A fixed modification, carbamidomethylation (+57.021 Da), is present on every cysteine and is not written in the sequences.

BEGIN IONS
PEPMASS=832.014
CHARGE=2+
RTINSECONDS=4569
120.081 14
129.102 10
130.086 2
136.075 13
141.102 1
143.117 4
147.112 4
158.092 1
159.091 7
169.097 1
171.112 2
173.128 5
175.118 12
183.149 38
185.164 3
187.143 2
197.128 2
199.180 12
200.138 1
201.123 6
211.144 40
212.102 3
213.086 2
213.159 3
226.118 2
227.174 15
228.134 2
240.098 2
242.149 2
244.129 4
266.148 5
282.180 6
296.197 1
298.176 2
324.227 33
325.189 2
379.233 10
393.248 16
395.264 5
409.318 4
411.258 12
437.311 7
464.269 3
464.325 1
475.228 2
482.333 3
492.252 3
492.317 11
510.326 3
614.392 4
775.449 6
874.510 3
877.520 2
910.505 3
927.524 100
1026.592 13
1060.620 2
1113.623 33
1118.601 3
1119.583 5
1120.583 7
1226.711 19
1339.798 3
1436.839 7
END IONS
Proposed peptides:
1) ILPILSVPSEIVQVR (prob. 99%)
Calculated monoisotopic mass: 1662.0080 Da
Bond coverage: 8 of 14
Taxon: Phaeodactylum tricornutum
Marked peaks:
927.524: y8
211.144: int LP
183.149: int LP-CO
324.227: b3
1113.623: y10
1226.711: y11
227.174: b2
1026.592: y9
199.180: a2
175.118: y1
411.258: int PILS
437.311: b4
1436.839: y13
201.123: int LS
173.128: int LS-CO
614.392: y5
409.318: a4
185.164: int IV-CO
1339.798: y12
510.326: int PILSV
910.505: y8-NH3
464.269: y8++
213.159: int IV
197.128: int VP
228.134: int VQ
158.092: y1-NH3
200.138: int VQ-CO

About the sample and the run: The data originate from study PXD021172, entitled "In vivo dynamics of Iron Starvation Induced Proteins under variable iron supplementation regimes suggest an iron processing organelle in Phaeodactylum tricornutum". In terms of species, the sample is from Phaeodactylum tricornutum. Sample details: material: cells. Digestion enzyme: trypsin. Instrument for these spectra: Q Exactive Plus.